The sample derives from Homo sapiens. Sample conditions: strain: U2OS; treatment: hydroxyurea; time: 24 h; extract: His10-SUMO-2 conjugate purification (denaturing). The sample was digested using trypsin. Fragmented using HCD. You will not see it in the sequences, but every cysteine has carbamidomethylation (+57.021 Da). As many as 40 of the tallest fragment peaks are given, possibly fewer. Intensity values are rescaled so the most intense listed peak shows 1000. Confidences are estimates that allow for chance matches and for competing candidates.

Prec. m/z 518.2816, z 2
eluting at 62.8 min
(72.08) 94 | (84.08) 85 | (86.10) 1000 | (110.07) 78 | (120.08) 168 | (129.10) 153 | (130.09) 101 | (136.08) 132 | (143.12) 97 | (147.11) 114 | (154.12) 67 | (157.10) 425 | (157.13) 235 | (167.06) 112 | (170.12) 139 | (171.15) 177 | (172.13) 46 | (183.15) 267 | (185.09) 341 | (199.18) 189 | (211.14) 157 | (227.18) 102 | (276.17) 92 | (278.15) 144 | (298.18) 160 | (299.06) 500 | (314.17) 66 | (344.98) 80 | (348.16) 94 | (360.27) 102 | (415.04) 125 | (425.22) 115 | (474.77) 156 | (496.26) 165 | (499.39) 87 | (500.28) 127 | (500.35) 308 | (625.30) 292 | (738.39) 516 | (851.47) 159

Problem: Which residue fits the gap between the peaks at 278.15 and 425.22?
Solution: Taking the difference yields 147.07, in agreement with phenylalanine (F), residue mass 147.07.

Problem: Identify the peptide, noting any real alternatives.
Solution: SPIIEAFMK
Confidence in the match: very high, 99%

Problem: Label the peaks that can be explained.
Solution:
* 84.08 = immonium K-NH3
* 86.10 = immonium L/I
* 120.08 = immonium F
* 129.10 = y1-H2O
* 130.09 = y1-NH3
* 147.11 = y1
* 157.10 = a2
* 183.15 = int PI-CO
* 185.09 = b2
* 199.18 = int II-CO
* 211.14 = int PI
* 227.18 = int II
* 278.15 = y2
* 298.18 = b3
* 314.17 = int IEA
* 348.16 = int EAF
* 425.22 = y3
* 474.77 = y8++
* 496.26 = y4
* 625.30 = y5
* 738.39 = y6
* 851.47 = y7

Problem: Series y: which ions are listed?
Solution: y1, y2, y3, y4, y5, y6, y7 and y8.

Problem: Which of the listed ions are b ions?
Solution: b2 and b3.